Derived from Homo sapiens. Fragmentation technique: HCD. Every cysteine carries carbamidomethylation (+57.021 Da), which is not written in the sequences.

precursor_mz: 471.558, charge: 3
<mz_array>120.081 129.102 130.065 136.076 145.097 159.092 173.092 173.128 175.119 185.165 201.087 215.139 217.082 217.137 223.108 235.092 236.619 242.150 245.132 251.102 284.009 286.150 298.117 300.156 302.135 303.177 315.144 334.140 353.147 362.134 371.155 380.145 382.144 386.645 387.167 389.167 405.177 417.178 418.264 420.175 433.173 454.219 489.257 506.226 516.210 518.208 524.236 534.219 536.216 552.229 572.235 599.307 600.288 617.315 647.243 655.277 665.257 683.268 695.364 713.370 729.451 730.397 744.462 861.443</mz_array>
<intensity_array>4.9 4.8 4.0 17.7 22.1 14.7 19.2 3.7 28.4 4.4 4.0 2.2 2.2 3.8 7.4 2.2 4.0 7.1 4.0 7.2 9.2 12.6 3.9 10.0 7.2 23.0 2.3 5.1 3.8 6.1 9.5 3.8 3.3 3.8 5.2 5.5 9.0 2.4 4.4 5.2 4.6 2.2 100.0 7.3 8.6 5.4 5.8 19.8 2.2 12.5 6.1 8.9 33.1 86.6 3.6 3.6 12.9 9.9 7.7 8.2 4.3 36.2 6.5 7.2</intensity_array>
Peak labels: 175.119 is y1 +R; 303.177 is y2 +Q; 489.257 is y3 +W; 245.132 is y3^2; 617.315 is y4 +Q; 730.397 is y5 +L; 861.443 is y6 +M; 173.092 is b2 +TA; 302.135 is b3 +E; 389.167 is b4 +S; 552.229 is b5 +Y; 683.268 is b6 +M; 286.150 is y2-NH3; 236.619 is y3-NH3^2; 599.307 is y4-H2O; 600.288 is y4-NH3; 713.370 is y5-NH3; 371.155 is b4-H2O; 534.219 is b5-H2O; 665.257 is b6-H2O; 145.097 is a2; 524.236 is a5; 655.277 is a6; 201.087 is int. AE; 217.082 is int. ES; 223.108 is int. SY-CO; 242.150 is int. LQ; 251.102 is int. SY; 315.144 is int. QW; 362.134 is int. ESY-H2O; 380.145 is int. ESY; 382.144 is int. SYM; 136.076 is Imm-Y; 159.092 is Imm-W
Call: TAESYMLQWQR (high)
Modified residues: none; Molecular formula: C62H93N17O19S; Calculated mass: 1411.6554 Da; Matched intensity: 79%; Bonds covered: 9 of 10; Measured neutral mass: 1411.652 Da; Residues the ladder does not order: T1-A2